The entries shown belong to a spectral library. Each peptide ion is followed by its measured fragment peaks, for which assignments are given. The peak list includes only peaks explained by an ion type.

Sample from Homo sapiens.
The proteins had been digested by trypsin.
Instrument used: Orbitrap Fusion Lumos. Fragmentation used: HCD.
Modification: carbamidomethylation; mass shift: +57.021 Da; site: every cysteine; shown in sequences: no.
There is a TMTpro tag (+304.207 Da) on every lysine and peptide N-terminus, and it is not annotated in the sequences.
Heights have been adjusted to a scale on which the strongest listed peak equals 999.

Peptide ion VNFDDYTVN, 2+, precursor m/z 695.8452
mass=120.081 | int=115 | id=F immonium / mass=136.076 | int=435 | id=Y immonium / mass=173.128 | int=95 | id=int(TV-CO) / mass=201.123 | int=44 | id=int(TV) / mass=215.102 | int=40 | id=y2-NH3 /
mass=232.129 | int=105 | id=y2 / mass=247.107 | int=87 | id=int(YT-H2O) / mass=263.103 | int=28 | id=int(FD) / mass=265.118 | int=28 | id=int(YT) / mass=305.214 | int=33 | id=cleaved tag /
mass=376.288 | int=37 | id=a1 / mass=378.129 | int=47 | id=int(FDD) / mass=404.283 | int=270 | id=b1 / mass=518.326 | int=347 | id=b2 / mass=637.400 | int=49 | id=a3 /
mass=665.394 | int=152 | id=b3 / mass=763.395 | int=29 | id=b4-NH3 / mass=780.421 | int=314 | id=b4 / mass=878.422 | int=34 | id=b5-NH3 / mass=895.448 | int=999 | id=b5 /
mass=1030.516 | int=68 | id=a6 / mass=1058.511 | int=153 | id=b6 / mass=1131.564 | int=22 | id=a7 / mass=1141.548 | int=342 | id=b7-H2O / mass=1159.558 | int=70 | id=b7
Assignment confidence: confident